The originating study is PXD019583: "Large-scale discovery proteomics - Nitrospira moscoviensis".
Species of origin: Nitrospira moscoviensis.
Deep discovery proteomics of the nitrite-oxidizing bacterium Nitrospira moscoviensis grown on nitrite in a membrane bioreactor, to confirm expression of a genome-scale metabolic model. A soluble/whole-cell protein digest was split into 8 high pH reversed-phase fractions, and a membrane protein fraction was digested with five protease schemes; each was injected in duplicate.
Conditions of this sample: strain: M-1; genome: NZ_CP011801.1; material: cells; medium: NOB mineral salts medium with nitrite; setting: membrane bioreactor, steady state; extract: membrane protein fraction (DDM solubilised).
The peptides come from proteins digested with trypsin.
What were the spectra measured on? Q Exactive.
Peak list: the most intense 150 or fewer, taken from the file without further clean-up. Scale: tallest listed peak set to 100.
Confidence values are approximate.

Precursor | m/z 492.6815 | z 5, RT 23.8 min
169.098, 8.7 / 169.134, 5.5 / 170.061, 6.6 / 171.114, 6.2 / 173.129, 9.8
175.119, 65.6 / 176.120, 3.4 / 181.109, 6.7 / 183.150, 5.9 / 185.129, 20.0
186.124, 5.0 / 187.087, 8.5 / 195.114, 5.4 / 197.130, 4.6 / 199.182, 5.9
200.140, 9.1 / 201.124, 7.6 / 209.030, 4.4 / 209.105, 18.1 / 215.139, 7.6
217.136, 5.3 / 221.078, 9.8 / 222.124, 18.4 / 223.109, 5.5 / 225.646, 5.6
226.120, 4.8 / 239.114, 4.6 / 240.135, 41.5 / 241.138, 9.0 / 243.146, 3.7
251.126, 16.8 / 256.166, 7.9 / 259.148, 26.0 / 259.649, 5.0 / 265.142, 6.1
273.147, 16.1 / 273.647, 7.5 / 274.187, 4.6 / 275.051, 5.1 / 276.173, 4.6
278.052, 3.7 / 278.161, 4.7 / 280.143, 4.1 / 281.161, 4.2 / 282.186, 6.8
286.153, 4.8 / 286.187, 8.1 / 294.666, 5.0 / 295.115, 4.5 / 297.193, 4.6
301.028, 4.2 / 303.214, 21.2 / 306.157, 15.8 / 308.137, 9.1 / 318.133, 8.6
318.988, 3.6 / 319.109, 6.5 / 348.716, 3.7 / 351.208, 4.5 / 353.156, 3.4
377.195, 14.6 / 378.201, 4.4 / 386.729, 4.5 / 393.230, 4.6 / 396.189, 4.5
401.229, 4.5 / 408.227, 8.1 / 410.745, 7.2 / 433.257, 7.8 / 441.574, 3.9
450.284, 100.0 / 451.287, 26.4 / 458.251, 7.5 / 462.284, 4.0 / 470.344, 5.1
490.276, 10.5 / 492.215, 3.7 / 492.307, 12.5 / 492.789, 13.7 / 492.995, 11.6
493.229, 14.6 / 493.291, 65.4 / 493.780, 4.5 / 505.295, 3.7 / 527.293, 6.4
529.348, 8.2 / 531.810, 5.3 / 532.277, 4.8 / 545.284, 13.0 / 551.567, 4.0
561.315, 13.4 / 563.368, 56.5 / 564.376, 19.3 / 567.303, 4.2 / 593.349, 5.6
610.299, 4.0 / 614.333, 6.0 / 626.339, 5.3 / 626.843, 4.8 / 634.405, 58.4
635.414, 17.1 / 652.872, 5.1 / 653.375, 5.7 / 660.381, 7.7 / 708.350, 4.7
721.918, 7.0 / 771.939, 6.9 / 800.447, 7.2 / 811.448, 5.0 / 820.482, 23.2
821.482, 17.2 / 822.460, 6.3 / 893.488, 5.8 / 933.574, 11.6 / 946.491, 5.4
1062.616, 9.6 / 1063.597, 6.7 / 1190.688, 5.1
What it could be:
- EKPAHALAVTHNKELWAIFKR (99%)
Explained intensity: 61%
Cleavages seen: 11 of 20
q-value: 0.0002
Source protein: Lipoprotein (NITMOv2_4118, A0A0K2GHS3)
Organism: Nitrospira moscoviensis
Measured neutral mass: 2458.371 Da
Order not fixed by the main ion series: E1-V9, T10-H11
Peak annotations:
175.119,y1
303.214,y2
450.284,y3
225.646,y3^2
563.368,y4
282.186,y4^2
634.405,y5
820.482,y6
410.745,y6^2
933.574,y7
1062.616,y8
531.810,y8^2
1190.688,y9
652.872,y10^2
771.939,y12^2
286.187,y2-NH3
433.257,y3-NH3
217.136,y3-NH3^2
240.135,b2-H2O
169.098,b3-H2O^2
408.227,b4-H2O
545.284,b5-H2O
273.147,b5-H2O^2
800.447,b8-H2O
626.339,b12-H2O^2
811.448,b15-H2O^2
171.114,int(AV)
173.129,int(VT-CO)
181.109,int(AH-CO)
185.129,int(AL)
201.124,int(VT)
209.105,int(AH)
239.114,int(TH)
243.146,int(NK)
256.166,int(ALA)
276.173,int(FK)
280.143,int(AHA)
297.193,int(KPA)
306.157,int(PAH)
353.156,int(THN)
377.195,int(PAHA)
490.276,int(PAHAL)
561.315,int(PAHALA)
241.138,b2-H2O isotope
273.647,b5-H2O^2 isotope
378.201,int(PAHA) isotope
451.287,y3 isotope
564.376,y4 isotope
626.843,b12-H2O^2 isotope
635.414,y5 isotope
653.375,y10^2 isotope
821.482,y6 isotope